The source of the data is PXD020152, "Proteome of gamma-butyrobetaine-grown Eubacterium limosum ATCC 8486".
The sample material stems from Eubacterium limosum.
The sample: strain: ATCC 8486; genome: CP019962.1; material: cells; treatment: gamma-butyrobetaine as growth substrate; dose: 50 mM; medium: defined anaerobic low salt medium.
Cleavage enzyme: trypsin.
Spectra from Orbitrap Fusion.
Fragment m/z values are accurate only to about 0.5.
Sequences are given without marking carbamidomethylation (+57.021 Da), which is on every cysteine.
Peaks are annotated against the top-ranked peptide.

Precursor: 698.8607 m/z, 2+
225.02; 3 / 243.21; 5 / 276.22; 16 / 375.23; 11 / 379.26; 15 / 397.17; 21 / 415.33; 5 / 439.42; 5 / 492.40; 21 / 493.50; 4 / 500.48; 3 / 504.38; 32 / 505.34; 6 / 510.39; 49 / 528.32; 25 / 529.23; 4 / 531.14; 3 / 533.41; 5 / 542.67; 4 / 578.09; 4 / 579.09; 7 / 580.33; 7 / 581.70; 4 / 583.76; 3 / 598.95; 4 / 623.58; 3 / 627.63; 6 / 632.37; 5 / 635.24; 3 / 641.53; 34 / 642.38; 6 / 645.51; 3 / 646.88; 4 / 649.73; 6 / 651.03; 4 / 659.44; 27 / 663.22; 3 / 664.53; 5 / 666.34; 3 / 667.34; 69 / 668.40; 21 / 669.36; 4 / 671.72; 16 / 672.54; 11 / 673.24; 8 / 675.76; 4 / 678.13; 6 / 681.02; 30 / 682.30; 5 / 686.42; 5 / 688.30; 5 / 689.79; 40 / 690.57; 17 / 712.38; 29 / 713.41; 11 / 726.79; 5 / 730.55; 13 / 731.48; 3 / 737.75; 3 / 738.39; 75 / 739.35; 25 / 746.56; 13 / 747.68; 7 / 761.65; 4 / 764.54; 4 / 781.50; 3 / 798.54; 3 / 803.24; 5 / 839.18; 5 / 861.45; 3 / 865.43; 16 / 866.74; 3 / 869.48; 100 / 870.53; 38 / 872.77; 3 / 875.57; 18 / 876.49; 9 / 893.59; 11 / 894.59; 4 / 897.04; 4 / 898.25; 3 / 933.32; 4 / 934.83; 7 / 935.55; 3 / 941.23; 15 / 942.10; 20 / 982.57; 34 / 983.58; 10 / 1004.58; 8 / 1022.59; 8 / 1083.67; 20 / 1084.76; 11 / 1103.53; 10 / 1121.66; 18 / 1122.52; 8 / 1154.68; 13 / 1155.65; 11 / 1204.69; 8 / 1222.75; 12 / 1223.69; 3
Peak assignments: 276.22 [y2]; 375.23 [y3]; 504.38 [y4]; 667.34 [y5]; 738.39 [y6]; 869.48 [y7]; 982.57 [y8]; 1083.67 [y9]; 1154.68 [y10]; 243.21 [b2]; 415.33 [b4]; 528.32 [b5]; 659.44 [b6]; 730.55 [b7]; 893.59 [b8]; 1022.59 [b9]; 1121.66 [b10]; 1222.75 [b11]; 510.39 [b5-H2O]; 712.38 [b7-H2O]; 875.57 [b8-H2O]; 1004.58 [b9-H2O]; 1103.53 [b10-H2O]; 1204.69 [b11-H2O]; 689.79 [precursor-H2O^2]; 505.34 [y4 isotope]; 529.23 [b5 isotope]; 668.40 [y5 isotope]; 713.41 [b7-H2O isotope]; 731.48 [b7 isotope]; 739.35 [y6 isotope]; 870.53 [y7 isotope]; 876.49 [b8-H2O isotope]; 894.59 [b8 isotope]; 983.58 [y8 isotope]; 1084.76 [y9 isotope]; 1122.52 [b10 isotope]; 1155.65 [y10 isotope]; 1223.69 [b11 isotope]
Peptide: ELATLMAYEVTR (confidence 0.99)
Theoretical neutral mass: 1395.7068 Da
Error: +0.0 ppm
Bonds covered: 10 of 11
Source protein: Uracil phosphoribosyltransferase (upp, A0AAC9QXS5)
Location: 35-46
Species: Eubacterium limosum
Neutral mass: 1395.707 Da
Residues the ladder does not order: E1-L2